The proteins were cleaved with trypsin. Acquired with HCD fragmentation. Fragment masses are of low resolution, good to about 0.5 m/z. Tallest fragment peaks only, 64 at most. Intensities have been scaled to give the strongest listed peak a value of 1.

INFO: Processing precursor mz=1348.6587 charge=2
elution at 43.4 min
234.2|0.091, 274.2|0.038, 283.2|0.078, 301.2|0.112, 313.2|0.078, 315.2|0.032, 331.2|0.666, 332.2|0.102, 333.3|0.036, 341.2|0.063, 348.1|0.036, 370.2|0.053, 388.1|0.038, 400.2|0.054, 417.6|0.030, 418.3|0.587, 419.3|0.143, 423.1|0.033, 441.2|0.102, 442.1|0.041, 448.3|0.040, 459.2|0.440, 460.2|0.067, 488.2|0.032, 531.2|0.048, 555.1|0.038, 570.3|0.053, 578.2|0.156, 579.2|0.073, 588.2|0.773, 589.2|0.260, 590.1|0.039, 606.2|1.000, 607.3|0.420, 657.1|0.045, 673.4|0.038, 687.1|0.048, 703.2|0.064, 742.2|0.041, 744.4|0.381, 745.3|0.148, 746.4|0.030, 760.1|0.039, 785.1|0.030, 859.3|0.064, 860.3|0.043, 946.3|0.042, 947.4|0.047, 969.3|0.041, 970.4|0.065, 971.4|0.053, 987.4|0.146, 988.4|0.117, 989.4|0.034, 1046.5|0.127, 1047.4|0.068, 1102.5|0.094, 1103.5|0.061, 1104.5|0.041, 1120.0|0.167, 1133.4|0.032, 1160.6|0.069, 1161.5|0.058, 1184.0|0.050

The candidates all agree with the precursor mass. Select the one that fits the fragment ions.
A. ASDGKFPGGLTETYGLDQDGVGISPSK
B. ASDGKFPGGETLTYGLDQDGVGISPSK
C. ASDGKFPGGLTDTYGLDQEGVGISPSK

B (ASDGKFPGGETLTYGLDQDGVGISPSK). Matched b and y fragment ions: 19 for A, 21 for B and 15 for C.

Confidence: 0.99
Fragment annotation:
- y2, 234.2
- b3, 274.2
- y3 or b4, 331.2
- y4-H2O, 400.2
- y4, 418.3
- y4 isotope, 419.3
- b5-H2O, 441.2
- b5, 459.2
- b5 isotope, 460.2
- y5, 531.2
- y6-H2O, 570.3
- a6, 578.2
- y6, 588.2
- b6, 606.2
- b6 isotope, 607.3
- b7, 703.2
- b8-H2O, 742.2
- y8, 744.4
- y8 isotope, 745.3
- y9, 859.3
- y9 isotope, 860.3
- b10, 946.3
- y10-NH3, 970.4
- y10, 987.4
- y10 isotope, 988.4
- y11, 1102.5
- y11 isotope, 1103.5
- y22++, 1120.0
- b12, 1160.6
- b12 isotope, 1161.5